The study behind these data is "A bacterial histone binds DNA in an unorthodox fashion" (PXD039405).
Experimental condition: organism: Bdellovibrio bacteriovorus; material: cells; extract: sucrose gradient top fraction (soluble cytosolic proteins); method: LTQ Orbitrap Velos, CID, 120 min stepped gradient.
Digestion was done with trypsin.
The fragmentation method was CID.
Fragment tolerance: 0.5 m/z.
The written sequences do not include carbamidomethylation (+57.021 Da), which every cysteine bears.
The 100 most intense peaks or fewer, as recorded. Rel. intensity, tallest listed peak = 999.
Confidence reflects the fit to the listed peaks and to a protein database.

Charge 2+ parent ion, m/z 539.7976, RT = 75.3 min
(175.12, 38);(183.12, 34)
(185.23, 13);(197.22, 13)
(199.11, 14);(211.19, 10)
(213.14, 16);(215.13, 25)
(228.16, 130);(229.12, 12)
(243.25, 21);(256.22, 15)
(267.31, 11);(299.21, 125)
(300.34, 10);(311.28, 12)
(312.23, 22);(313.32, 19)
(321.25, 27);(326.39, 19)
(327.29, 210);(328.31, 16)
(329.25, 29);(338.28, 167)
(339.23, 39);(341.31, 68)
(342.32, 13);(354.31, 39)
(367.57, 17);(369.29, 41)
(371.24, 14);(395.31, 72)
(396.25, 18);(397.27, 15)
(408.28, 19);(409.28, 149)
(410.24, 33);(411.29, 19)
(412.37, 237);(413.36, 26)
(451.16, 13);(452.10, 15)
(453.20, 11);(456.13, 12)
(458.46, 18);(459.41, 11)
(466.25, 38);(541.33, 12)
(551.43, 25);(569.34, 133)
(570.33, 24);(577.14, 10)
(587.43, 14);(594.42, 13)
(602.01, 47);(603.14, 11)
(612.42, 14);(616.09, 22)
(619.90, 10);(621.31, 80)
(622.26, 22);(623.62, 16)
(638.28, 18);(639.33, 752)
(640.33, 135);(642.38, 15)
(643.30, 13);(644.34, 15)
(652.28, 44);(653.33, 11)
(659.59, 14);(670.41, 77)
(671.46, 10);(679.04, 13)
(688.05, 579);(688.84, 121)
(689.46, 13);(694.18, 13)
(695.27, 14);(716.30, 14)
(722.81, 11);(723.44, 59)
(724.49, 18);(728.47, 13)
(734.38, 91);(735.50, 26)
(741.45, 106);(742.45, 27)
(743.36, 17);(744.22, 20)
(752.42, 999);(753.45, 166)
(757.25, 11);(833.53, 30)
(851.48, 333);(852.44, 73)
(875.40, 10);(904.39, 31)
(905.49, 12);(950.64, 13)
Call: AGVVLETAYR (confidence 0.99)
Modified residues: none
Molecular formula: C48H79N13O15
Precursor mass error: -1.1 ppm
Matched intensity: 68%
Precursor neutral mass: 1077.581 Da
Order not shown by the fragments: A1-V3
Explained peaks:
175.12,y1
338.28,y2
409.28,y3
639.33,y5
752.42,y6
851.48,y7
228.16,b3
327.29,b4
569.34,b6
670.41,b7
741.45,b8
904.39,b9
321.25,y2-NH3
621.31,y5-H2O
734.38,y6-H2O
833.53,y7-H2O
551.43,b6-H2O
723.44,b8-H2O
299.21,a4
412.37,a5
410.24,y3 isotope
570.33,b6 isotope
640.33,y5 isotope
671.46,b7 isotope
724.49,b8-H2O isotope
735.50,y6-H2O isotope
742.45,b8 isotope
753.45,y6 isotope
852.44,y7 isotope
905.49,b9 isotope